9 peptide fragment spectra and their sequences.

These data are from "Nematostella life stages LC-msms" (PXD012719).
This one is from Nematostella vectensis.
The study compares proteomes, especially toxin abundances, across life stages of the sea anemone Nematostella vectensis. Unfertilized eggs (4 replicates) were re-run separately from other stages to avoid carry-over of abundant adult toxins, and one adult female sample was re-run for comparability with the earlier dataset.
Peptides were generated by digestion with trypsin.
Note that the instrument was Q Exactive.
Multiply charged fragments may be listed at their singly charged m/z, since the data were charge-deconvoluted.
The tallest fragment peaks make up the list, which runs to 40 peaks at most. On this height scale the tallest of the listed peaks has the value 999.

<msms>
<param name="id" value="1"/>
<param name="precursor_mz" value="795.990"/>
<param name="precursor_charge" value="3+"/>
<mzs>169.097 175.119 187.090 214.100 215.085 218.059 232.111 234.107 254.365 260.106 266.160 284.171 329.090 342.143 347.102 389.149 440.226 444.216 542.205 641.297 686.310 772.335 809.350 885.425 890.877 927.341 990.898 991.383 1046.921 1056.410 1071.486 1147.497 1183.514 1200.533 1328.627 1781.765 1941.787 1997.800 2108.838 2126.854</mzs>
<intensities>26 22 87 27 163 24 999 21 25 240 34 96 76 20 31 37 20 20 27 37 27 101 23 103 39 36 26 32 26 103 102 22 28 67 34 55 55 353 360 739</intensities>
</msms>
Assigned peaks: y2 +HK 284.171; y5 +NNE 641.297; y6 +M 772.335; y7 +L 885.425; y9 +GE 1071.486; y10 +E 1200.533; y11 +K 1328.627; y13(2+) +C[Carbamidomethyl]E 809.350; y14(2+) +Y 890.877; y16 +GC[Carbamidomethyl] 1997.800; y17 +E 2126.854; b2 +C[Carbamidomethyl]V 260.106; b3 +E 389.149; y2-H2O 266.160; y10-NH3 1183.514; y16-NH3(2+) 990.898; y17-H2O 2108.838; a2 232.111; internal-GC[Carbamidomethyl] 218.059; internal-EGC[Carbamidomethyl]-H2O 329.090; internal-EGC[Carbamidomethyl] 347.102
Interpretation: C[Carbamidomethyl]VEGC[Carbamidomethyl]YC[Carbamidomethyl]EKEGELMNNEHK
Certainty: almost certain, 99%
Share of listed intensity explained: 81%
Bonds covered: 11 of 18
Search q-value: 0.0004
Residues the ladder does not order: C1-V2, G4-C5, C7-E8, G11-E12, N15-E17, H18-K19

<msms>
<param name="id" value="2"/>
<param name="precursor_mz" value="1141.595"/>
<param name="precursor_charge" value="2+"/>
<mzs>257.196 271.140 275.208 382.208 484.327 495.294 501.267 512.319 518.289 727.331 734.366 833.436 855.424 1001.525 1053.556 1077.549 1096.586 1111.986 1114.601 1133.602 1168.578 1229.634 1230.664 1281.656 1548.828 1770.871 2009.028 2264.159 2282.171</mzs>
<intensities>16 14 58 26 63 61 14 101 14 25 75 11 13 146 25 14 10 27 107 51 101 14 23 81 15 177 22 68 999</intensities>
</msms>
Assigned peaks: y2 +KK 275.208; y4 +QD 518.289; y6 +SE 734.366; y7 +V 833.436; y9 +PA 1001.525; y10 +L 1114.601; y11 +D 1229.634; y16 1770.871; y20(2+) 1077.549; b5 512.319; b10 1053.556; b11 +D 1168.578; b12 +L 1281.656; b15 +PAV 1548.828; y4-NH3 501.267; y10-H2O 1096.586; b4-NH3 382.208; b5-NH3 495.294; a3 257.196; a5 484.327; precursor 2282.171; internal-GVN 271.140
Interpretation: KGVNLPNC[Carbamidomethyl]AVDLPAVSEQDKK
Certainty: highly likely, 90%
Share of listed intensity explained: 90%
Bonds covered: 9 of 20
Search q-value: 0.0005
Residues the ladder does not order: G2-L5, P6-V10, P13-A14, S16-E17, Q18-D19

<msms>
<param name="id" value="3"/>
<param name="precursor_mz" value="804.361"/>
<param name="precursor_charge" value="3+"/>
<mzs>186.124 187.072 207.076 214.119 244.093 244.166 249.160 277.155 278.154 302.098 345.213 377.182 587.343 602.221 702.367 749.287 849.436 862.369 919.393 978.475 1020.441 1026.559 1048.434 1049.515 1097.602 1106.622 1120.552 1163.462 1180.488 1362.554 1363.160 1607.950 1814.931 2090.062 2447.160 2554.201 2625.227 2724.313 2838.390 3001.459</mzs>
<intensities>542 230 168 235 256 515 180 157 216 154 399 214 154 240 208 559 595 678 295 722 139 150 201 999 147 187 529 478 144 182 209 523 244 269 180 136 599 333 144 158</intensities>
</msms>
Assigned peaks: y2 +PK 244.166; y3 +T 345.213; y5 +EL 587.343; y6 +D 702.367; y7 +F 849.436; y8 +E 978.475; y9 +A 1049.515; y10 +A 1120.552; b5 602.221; b6 +F 749.287; b7 +L 862.369; b8 +G 919.393; b9 +E 1048.434; b10 +D 1163.462; b12 +QA 1362.554; a9 1020.441; internal-DA 187.072; internal-DQ 244.093; internal-GED 302.098
Interpretation: YDHDAFLGEDQAAEFDELTPK
Certainty: almost certain, 99%
Share of listed intensity explained: 59%
Bonds covered: 14 of 20
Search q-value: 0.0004
Residues the ladder does not order: Y1-A5, E17-L18, P20-K21

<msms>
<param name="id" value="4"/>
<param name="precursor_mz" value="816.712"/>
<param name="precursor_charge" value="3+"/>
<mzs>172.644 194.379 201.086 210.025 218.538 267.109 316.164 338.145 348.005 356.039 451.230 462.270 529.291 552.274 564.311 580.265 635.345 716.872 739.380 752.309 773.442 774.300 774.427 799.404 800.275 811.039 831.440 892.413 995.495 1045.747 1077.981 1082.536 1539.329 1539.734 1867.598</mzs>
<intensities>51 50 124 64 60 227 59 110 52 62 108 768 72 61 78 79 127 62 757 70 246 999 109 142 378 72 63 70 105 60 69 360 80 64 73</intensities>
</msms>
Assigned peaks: y6 739.380; y8 +QQ 995.495; y9 +S 1082.536; b2 +AE 201.086; b5 +LEH 580.265; a5 552.274; precursor-NH3(3+) 811.039
Interpretation: AELEHWNYWHSQQPNPQQR
Certainty: highly likely, 90%
Share of listed intensity explained: 26%
Bonds covered: 5 of 18
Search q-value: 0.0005
Residues the ladder does not order: A1-E2, L3-H5, W6-H10, P14-R19

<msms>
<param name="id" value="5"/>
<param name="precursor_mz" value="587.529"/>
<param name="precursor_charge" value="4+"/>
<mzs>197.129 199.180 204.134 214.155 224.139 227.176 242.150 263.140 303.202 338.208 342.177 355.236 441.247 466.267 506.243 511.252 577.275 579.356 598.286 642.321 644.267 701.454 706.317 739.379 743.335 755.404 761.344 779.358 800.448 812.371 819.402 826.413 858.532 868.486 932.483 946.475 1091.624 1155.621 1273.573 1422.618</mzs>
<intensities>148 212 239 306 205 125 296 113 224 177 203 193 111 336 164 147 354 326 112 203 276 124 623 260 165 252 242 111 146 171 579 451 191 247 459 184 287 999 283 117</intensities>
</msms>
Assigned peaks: y2 +GK 204.134; y3 +V 303.202; y4 +Y 466.267; y5 +L 579.356; y6 +C[Carbamidomethyl] 739.379; y7 +S 826.413; b7 779.358; b13 1422.618; b14(2+) +V 761.344; y10-H2O(2+) 577.275; b5-H2O 511.252; b6-H2O 598.286; b12-H2O 1273.573; internal-PDKGDM 644.267
Interpretation: EGDKVSYPDKGDMVSC[Carbamidomethyl]LYVGK
Certainty: highly likely, 90%
Share of listed intensity explained: 34%
Bonds covered: 8 of 20
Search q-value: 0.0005
Residues the ladder does not order: E1-Y7, P8-M13, G20-K21

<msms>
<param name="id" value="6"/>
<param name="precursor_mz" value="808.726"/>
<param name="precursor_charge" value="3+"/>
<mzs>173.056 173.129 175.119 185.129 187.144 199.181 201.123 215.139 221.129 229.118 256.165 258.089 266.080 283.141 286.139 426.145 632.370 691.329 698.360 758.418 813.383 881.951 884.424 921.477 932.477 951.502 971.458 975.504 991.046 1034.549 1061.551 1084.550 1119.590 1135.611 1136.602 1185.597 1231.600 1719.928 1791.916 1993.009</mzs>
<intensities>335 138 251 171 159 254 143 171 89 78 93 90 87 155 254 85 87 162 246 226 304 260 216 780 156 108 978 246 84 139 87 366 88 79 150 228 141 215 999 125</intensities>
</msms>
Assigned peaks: y1 +R 175.119; y5 698.360; y6 +D 813.383; y7 +A 884.424; y8 +S 971.458; y9 +I 1084.550; y10 +T 1185.597; b2 +AL 185.129; b6 691.329; b9 +IAG 932.477
Interpretation: ALYDEVIAGSGYTISADFYNVR
Certainty: highly likely, 90%
Share of listed intensity explained: 34%
Bonds covered: 10 of 21
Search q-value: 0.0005
Residues the ladder does not order: A1-L2, Y3-V6, I7-G9, S10-Y12, F18-V21

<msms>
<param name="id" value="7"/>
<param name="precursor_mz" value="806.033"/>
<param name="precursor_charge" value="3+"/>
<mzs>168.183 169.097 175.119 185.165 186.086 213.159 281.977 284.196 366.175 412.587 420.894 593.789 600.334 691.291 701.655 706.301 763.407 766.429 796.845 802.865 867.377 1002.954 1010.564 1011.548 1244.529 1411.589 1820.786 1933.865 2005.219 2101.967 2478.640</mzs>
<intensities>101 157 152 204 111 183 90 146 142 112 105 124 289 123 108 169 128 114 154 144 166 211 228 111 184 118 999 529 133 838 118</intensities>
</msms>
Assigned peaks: y1 +R 175.119; y13(2+) 802.865; y14(2+) +E 867.377; y15 +S 1820.786; y16 +L 1933.865; y17(2+) +A 1002.954; y18 +P 2101.967; b2 +AN 186.086; internal-PA 169.097
Interpretation: ANEPALSESDQEELEEQRADR
Certainty: highly likely, 90%
Share of listed intensity explained: 51%
Bonds covered: 8 of 20
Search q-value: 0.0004
Residues the ladder does not order: A1-N2, S9-D20

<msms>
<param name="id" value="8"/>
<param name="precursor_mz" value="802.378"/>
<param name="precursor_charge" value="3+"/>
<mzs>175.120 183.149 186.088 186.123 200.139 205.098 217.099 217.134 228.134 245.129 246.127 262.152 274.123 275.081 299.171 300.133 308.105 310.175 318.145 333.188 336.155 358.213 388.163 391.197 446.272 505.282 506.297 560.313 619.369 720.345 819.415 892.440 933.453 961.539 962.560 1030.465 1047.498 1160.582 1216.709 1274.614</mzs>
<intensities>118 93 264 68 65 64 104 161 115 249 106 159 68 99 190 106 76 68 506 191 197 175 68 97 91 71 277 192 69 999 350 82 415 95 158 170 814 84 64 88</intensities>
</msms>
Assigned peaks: y1 +R 175.120; y2 +S 262.152; y3 +A 333.188; y4 +L 446.272; y5 +N 560.313; y6 +C[Carbamidomethyl] 720.345; y7 +V 819.415; y8 +N 933.453; y9 +N 1047.498; y10 +I 1160.582; y11 +N 1274.614; b3 +FST 336.155; y9-NH3 1030.465; b2-H2O 217.099; b3-H2O 318.145; internal-NI-CO 200.139; internal-PF-CO 217.134; internal-NI 228.134; internal-PF 245.129; internal-C[Carbamidomethyl]N 275.081; internal-NLA 299.171; internal-FC[Carbamidomethyl] 308.105; internal-PFL 358.213; internal-C[Carbamidomethyl]NI 388.163; internal-PFLF 505.282
Interpretation: FSTMPFLFC[Carbamidomethyl]NINNVC[Carbamidomethyl]NLASR
Certainty: almost certain, 99%
Share of listed intensity explained: 77%
Bonds covered: 12 of 19
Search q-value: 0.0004
Residues the ladder does not order: F1-T3, M4-C9

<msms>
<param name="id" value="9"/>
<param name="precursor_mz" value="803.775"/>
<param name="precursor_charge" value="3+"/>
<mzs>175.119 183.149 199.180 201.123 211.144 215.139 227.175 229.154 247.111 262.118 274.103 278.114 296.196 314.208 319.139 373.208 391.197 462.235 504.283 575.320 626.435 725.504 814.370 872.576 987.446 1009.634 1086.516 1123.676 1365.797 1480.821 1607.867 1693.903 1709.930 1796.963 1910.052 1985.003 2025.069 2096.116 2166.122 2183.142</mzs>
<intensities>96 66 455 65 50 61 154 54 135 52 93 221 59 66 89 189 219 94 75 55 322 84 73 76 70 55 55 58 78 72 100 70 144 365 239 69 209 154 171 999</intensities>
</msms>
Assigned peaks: y1 +R 175.119; y5 626.435; y6 +V 725.504; y7 +F 872.576; y8 +H 1009.634; y9 +N 1123.676; y11 +LE 1365.797; y12 +D 1480.821; y14 +TQ 1709.930; y15 +S 1796.963; y16 +L 1910.052; y17 +D 2025.069; y18 +A 2096.116; y19 +S 2183.142; b2 +LI 227.175; b3 +S 314.208; y19-NH3 2166.122; b3-H2O 296.196; a2 199.180; internal-PL-CO 183.149; internal-IS 201.123; internal-PL 211.144; internal-SAD 274.103
Interpretation: LISADLSTQDLENHFVPLLKR
Certainty: almost certain, 99%
Share of listed intensity explained: 71%
Bonds covered: 14 of 20
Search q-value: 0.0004
Residues the ladder does not order: T8-Q9, L11-E12, P17-K20